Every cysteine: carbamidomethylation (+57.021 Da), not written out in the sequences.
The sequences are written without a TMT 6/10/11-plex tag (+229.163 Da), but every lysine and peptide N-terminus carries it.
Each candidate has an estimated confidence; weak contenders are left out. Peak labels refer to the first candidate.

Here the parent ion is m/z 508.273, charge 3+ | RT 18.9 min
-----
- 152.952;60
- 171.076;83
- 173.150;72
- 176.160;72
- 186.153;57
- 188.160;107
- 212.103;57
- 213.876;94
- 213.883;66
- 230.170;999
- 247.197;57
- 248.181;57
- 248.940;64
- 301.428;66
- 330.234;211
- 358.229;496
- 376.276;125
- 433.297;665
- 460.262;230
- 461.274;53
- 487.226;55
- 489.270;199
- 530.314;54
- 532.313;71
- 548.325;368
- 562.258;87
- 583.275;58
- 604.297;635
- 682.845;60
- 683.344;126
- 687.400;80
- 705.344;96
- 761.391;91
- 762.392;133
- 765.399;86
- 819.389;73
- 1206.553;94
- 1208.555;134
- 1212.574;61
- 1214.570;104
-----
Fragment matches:
230.170	intact tag
330.234	a1
358.229	b1
376.276	y1
433.297	y2
460.262	y6^2
461.274	a2
487.226	int DTNR
489.270	b2
530.314	y3-H2O
548.325	y3
604.297	b3
687.400	y4-NH3
705.344	b4
819.389	b5
Matches:
1. QMDTNRDGK - confident
PTMs: only the fixed ones; Molecular formula: C56[13C]8H109N17[15N]2O21S; Matched intensity: 68%; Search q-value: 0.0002; Order not fixed by the main ion series: none

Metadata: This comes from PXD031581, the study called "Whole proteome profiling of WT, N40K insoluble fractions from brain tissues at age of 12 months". Organism: Mus musculus. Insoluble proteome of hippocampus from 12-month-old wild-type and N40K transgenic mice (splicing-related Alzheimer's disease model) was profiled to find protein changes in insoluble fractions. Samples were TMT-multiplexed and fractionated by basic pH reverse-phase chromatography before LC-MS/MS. Experimental condition: run type: fraction series; material: hippocampus; time: 12 months of age; extract: RIPA-insoluble fraction (8 M urea, 2% SDS); tmt mix: wild type and N40K transgenic; fraction: 35. Peptides were generated by digestion with trypsin. Run on Q Exactive HF, fragmented with HCD.